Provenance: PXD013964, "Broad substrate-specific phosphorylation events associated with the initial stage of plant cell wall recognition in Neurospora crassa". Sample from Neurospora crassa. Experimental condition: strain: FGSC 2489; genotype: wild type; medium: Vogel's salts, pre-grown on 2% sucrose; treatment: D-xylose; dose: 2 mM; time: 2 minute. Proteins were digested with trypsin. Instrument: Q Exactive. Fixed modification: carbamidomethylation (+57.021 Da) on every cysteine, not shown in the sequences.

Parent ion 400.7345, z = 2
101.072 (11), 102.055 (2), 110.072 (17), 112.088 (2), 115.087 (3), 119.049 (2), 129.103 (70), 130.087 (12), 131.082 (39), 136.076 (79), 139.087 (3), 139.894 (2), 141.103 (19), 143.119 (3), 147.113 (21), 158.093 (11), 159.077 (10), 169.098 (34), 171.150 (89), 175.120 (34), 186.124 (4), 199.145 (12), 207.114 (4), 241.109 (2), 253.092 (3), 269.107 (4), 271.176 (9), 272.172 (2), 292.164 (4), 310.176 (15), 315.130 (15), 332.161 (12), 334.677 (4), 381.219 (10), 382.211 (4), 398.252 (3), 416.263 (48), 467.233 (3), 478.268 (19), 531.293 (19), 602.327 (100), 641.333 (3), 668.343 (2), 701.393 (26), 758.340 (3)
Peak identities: y_1 175.12 | y_3 416.26 | y_4 531.29 | y_5 602.33 | y_6 701.39 | b_2 199.15 | y_1-NH3 158.09 | y_2-NH3 271.18 | y_3-H2O 398.25 | a_2 171.15 | int ADQ 315.13 | immonium Q 101.07 | immonium R-NH3 112.09
Plausible peptides:
1. VVADQIR (prob. 99%)
Precursor mass error: -0.9 ppm | Bonds covered: 5 of 6 | Taxon: Neurospora crassa